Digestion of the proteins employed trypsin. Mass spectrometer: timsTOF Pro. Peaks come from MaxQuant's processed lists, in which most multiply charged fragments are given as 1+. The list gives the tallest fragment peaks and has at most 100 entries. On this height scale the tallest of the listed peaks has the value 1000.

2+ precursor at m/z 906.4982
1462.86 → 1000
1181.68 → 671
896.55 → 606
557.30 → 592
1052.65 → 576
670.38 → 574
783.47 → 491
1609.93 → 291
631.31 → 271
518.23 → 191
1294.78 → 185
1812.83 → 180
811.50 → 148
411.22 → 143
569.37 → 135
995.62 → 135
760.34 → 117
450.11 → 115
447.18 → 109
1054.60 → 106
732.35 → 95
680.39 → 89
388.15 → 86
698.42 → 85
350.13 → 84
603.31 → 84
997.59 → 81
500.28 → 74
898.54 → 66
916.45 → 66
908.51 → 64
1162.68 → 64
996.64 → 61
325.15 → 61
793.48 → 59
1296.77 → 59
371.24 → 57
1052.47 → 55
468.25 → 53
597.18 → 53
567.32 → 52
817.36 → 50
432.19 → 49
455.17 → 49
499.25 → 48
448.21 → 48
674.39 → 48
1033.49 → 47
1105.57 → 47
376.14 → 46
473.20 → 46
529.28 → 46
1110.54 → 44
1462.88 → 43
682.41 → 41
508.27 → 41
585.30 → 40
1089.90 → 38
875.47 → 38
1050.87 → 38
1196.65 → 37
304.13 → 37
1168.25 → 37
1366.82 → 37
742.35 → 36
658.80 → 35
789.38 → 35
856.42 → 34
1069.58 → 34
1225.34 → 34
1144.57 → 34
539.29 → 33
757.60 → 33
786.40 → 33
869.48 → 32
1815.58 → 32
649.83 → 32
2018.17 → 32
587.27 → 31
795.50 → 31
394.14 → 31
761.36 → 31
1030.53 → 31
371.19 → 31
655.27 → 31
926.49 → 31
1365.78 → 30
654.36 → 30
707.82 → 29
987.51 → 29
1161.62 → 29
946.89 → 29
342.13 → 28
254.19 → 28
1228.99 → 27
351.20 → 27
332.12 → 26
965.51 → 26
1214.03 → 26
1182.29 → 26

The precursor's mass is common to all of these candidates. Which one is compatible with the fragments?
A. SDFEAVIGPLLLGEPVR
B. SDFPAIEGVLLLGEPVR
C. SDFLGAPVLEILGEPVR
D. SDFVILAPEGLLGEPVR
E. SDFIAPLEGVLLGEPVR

(B)
Matched b and y ions by option: 10 for A, 19 for B, 8 for C, 9 for D and 10 for E.

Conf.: 0.99
Fragment matches:
m/z 371.24: y3 +PVR
m/z 500.28: y4 +E
m/z 557.30: y5 +G
m/z 670.38: y6 +L
m/z 783.47: y7 +L
m/z 896.55: y8 +L
m/z 995.62: y9 +V
m/z 1052.65: y10 +G
m/z 1181.68: y11 +E
m/z 1294.78: y12 +I
m/z 1462.86: y14 +PA
m/z 1609.93: y15 +F
m/z 350.13: b3 +SDF
m/z 447.18: b4 +P
m/z 518.23: b5 +A
m/z 631.31: b6 +I
m/z 760.34: b7 +E
m/z 817.36: b8 +G
m/z 916.45: b9 +V
m/z 539.29: y5-H2O
m/z 674.39: y13-H2O++
m/z 332.12: b3-H2O
m/z 742.35: b7-H2O
m/z 603.31: a6
m/z 567.32: PAIEGV internal